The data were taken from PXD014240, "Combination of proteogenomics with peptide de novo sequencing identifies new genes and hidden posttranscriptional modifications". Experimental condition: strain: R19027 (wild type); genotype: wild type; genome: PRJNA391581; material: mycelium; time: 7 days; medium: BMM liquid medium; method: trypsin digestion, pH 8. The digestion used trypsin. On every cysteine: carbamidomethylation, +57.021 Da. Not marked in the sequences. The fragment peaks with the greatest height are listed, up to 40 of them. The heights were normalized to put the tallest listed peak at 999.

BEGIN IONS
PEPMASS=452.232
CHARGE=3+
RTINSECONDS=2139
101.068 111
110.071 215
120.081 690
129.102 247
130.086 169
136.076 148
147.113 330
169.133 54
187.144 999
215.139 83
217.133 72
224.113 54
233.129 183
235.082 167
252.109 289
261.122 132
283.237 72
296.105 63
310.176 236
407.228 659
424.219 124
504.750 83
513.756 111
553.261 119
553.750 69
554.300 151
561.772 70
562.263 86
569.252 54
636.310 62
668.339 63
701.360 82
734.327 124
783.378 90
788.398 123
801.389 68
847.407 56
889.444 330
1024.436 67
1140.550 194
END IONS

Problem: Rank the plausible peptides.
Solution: TINHTSFFPYK
Confidence in the match: near certain, 99%
Other possibilities: -

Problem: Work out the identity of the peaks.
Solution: 147.113 = y1, 310.176 = y2, 407.228 = y3, 554.300 = y4, 701.360 = y5, 788.398 = y6, 889.444 = y7, 513.756 = y8^2+, 1140.550 = y9, 215.139 = b2, 801.389 = b7, 129.102 = y1-H2O, 130.086 = y1-NH3, 504.750 = y8-H2O^2+, 561.772 = y9-H2O^2+, 562.263 = y9-NH3^2+, 636.310 = b6-H2O, 783.378 = b7-H2O, 187.144 = a2, 224.113 = internal NH-CO, 233.129 = internal PY-CO, 252.109 = internal NH, 261.122 = internal PY, 110.071 = Imm-H, 120.081 = Imm-F, 136.076 = Imm-Y

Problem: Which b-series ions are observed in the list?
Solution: b2 and b7.